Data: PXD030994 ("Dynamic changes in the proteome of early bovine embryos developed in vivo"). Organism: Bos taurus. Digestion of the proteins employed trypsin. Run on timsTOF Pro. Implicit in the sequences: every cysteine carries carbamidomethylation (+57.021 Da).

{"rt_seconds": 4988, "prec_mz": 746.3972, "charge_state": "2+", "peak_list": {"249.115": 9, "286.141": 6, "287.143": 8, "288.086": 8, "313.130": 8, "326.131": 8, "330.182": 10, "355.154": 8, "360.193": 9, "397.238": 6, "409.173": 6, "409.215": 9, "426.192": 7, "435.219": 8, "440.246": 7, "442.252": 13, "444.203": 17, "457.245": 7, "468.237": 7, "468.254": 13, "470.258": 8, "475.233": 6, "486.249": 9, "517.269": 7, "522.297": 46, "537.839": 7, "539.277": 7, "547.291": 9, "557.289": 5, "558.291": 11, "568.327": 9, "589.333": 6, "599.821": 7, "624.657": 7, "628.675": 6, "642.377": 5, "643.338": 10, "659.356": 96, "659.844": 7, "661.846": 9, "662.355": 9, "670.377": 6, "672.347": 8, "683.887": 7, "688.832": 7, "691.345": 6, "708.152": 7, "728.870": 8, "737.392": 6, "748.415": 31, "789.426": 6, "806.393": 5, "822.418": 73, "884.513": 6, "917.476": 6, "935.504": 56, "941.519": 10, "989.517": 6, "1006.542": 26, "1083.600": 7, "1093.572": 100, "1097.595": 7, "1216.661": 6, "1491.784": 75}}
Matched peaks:
| m/z | ion |
|---|---|
| 409.215 | y3 +SFR |
| 522.297 | y4 +L |
| 659.356 | y5 +H |
| 822.418 | y6 +Y |
| 935.504 | y7 +L |
| 468.254 | y7 2+ |
| 1006.542 | y8 +A |
| 1093.572 | y9 +S |
| 547.291 | y9 2+ |
| 286.141 | b3 +GID |
| 486.249 | b5 +IS |
| 557.289 | b6 +A |
| 670.377 | b7 +L |
| 917.476 | y7-H2O |
| 989.517 | y8-NH3 |
| 468.237 | b5-H2O |
| 539.277 | b6-H2O |
| 642.377 | a7 |
| 737.392 | precursor-H2O 2+ |
| 1491.784 | precursor |
| 435.219 | internal SALY |
Likeliest peptide: GIDISALYHLSFR
Certainty: 0.99
Other possibilities: nothing close
PTMs: none
Theoretical neutral mass: 1490.7882 Da
Precursor mass error: -5.6 ppm
Explained intensity: 62%
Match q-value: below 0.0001
Protein: 1-aminocyclopropane-1-carboxylate synthase homolog (inactive) like (ACCSL, A0AAA9T1J8)